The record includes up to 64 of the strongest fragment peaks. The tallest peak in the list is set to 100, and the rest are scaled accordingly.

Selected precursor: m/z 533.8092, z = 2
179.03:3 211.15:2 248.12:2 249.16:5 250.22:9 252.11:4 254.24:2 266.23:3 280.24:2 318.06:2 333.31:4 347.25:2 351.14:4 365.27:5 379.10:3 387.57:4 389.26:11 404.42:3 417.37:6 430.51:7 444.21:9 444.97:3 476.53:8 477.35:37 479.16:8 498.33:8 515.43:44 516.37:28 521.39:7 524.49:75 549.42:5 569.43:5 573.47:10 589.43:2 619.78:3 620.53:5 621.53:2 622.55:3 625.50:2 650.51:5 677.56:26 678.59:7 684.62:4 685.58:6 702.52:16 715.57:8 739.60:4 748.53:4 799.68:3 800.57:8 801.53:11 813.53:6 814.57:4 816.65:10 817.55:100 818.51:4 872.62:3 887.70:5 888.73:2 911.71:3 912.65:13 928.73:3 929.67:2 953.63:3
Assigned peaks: 250.22 = b_2 | 254.24 = y_2 | 347.25 = b_3-H2O | 365.27 = b_3 | 417.37 = y_3 | 477.35 = y_8²⁺ or b_4-NH3 | 524.49 = p-H2O²⁺ | 573.47 = y_5 | 650.51 = b_6 | 702.52 = y_6 | 800.57 = y_7-NH3 | 813.53 = b_7 | 814.57 = b_7 isotope | 817.55 = y_7 | 818.51 = y_7 isotope | 912.65 = b_8 | 953.63 = y_8
Proposed peptide: LK(+8)DEGVYVK(+8)
Estimated probability: 99%
Could also be: none
Molecular formula: C36[13C]12H79N7[15N]4O15 | Error: -0.2 ppm | Share of listed intensity explained: 50% | Cleavages seen: 7 of 8 | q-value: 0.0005 | Organism: Staphylococcus aureus | Measured neutral mass: 1065.604 Da | Residues whose order the peaks leave open: G5-V6

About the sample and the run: The sample material stems from Staphylococcus aureus subsp. aureus str. Newman. Recorded for this sample: strain: Newman; material: cells; medium: chemically defined medium without methionine; treatment: methionine addition after methionine deprivation; dose: 10 mM methionine. Proteins were digested with trypsin. Fragment m/z values are accurate only to about 0.5.